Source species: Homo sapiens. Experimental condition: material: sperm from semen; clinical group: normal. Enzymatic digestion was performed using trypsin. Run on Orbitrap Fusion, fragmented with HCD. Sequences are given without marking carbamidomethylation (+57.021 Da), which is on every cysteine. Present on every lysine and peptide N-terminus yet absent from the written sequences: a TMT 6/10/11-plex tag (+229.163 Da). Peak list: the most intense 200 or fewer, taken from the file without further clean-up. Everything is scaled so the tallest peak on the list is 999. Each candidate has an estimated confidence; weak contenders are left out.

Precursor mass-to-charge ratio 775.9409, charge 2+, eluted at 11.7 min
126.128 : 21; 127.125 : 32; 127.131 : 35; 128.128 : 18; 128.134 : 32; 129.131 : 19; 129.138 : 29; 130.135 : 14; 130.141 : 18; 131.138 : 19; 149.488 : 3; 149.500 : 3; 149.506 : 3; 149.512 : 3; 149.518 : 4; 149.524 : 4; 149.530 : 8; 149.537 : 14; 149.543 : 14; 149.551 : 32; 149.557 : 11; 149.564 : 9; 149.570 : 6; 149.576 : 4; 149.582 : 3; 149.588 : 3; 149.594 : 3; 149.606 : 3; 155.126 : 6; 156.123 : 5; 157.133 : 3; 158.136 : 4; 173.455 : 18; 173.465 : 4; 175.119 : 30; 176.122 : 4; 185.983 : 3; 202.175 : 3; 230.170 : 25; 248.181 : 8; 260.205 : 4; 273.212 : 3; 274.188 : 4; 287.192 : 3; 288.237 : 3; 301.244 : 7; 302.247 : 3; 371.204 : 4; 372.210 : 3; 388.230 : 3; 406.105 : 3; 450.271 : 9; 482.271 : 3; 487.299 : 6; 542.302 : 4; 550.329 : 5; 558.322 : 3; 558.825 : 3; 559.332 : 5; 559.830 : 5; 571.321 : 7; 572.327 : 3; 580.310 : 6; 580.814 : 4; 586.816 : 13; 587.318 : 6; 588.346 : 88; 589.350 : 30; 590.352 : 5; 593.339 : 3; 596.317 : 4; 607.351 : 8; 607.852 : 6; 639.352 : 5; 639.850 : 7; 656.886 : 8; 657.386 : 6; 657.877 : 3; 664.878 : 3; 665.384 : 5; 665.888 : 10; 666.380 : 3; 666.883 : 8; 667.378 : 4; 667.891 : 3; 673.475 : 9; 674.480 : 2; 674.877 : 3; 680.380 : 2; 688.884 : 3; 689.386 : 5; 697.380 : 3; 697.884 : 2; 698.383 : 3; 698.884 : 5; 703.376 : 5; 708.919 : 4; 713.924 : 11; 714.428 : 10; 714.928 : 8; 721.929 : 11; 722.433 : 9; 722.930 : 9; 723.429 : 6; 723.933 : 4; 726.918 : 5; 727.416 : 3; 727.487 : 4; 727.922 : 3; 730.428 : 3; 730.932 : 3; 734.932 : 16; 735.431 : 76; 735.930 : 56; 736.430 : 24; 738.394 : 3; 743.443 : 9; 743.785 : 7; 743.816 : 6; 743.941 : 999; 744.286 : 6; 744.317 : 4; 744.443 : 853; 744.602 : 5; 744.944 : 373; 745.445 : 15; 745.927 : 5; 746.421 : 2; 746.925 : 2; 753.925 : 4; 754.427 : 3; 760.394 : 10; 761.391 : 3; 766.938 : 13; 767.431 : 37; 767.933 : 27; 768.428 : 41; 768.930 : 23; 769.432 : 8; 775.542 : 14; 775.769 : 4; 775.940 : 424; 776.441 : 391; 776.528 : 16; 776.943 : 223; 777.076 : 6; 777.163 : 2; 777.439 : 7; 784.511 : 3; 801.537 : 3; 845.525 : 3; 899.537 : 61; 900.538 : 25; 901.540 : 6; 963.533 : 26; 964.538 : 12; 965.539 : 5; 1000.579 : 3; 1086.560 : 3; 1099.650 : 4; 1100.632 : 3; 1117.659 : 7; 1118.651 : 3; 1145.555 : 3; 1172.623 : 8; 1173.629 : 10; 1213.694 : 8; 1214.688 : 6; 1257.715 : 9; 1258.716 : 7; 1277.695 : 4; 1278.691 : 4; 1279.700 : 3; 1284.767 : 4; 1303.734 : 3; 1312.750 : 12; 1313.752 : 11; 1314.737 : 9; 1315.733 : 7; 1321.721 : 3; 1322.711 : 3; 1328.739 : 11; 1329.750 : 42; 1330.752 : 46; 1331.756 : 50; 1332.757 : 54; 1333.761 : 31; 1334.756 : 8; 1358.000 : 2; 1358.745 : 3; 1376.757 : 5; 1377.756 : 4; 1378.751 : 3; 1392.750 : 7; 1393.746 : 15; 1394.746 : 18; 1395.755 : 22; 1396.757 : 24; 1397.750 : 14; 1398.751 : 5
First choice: GM[Oxidation]KGDTVNVR [weak]
Neutral mass: 1549.867 Da
Fragment assignments: 126.13 (tag reporter) | 127.13 (tag reporter) | 127.13 (tag reporter) | 128.13 (tag reporter) | 128.13 (tag reporter) | 129.13 (tag reporter) | 129.14 (tag reporter) | 130.14 (tag reporter) | 130.14 (tag reporter) | 131.14 (tag reporter) | 175.12 (y1) | 176.12 (y1 13C) | 230.17 (tag ion) | 274.19 (y2) | 287.19 (b1) | 371.20 (y3-NH3) | 388.23 (y3) | 482.27 (b5++) | 487.30 (y4) | 550.33 (y8-H2O++) | 559.33 (y8++) | 559.83 (y8++ 13C) | 571.32 (y5-NH3) | 572.33 (y5-NH3 13C) | 588.35 (y5) | 589.35 (y5 13C) | 590.35 (y5 13C2) | 639.35 (b8++) | 680.38 (b9-NH3++) | 688.88 (b9++) | 689.39 (b9++ 13C) | 703.38 (y6) | 727.49 (b3-CH4SO) | 743.94 (precursor-CH4SO++) | 744.44 (precursor-CH4SO++ 13C) | 744.94 (precursor-CH4SO++ 13C2) | 745.45 (precursor-CH4SO++ 13C3) | 760.39 (y7) | 761.39 (y7 13C) | 766.94 (precursor-H2O++) | 767.43 (precursor-NH3++) | 767.93 (precursor-NH3++ 13C) | 768.43 (precursor-NH3++ 13C2) | 768.93 (precursor-NH3++ 13C3) | 775.94 (precursor++) | 776.44 (precursor++ 13C) | 776.94 (precursor++ 13C2) | 777.44 (precursor++ 13C3) | 784.51 (b4-CH4SO) | 899.54 (b5-CH4SO) | 900.54 (b5-CH4SO 13C) | 901.54 (b5-CH4SO 13C2) | 963.53 (b5) | 964.54 (b5 13C) | 965.54 (b5 13C2) | 1000.58 (b6-CH4SO) | 1099.65 (y8-H2O) | 1100.63 (y8-NH3) | 1117.66 (y8) | 1213.69 (b8-CH4SO) | 1214.69 (b8-CH4SO 13C) | 1277.70 (b8) | 1278.69 (b8 13C) | 1279.70 (b8 13C2) | 1358.75 (b9-H2O) | 1376.76 (b9) | 1377.76 (b9 13C) | 1378.75 (b9 13C2)